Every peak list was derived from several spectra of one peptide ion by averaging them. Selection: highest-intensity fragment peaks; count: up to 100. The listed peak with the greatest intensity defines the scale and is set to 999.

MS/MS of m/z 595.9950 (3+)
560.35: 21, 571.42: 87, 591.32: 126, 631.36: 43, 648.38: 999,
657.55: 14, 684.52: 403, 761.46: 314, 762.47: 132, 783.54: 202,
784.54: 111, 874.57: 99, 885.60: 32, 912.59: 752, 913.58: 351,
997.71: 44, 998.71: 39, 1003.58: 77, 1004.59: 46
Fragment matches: 591.32 = y5 | 648.38 = y6 | 761.46 = y7 | 874.57 = y8 | 1003.58 = y9 | 571.42 = b5 | 684.52 = b6 | 783.54 = b7 | 912.59 = b8 | 631.36 = y6-17 | 997.71 = a9 | 762.47 = y7 M+1 | 784.54 = b7 M+1 | 913.58 = b8 M+1 | 1004.59 = y9 M+1
Top hit: RLEATLVELLGEEASR
Assignment confidence: 99%
Monoisotopic mass: 1784.9632 Da
Bonds covered: 7 of 15
Order not fixed by the main ion series: R1-T5, E12-R16

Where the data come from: Origin (species): Zea mays. Fragmentation: HCD. Expect fragment mass errors of up to 0.5 m/z.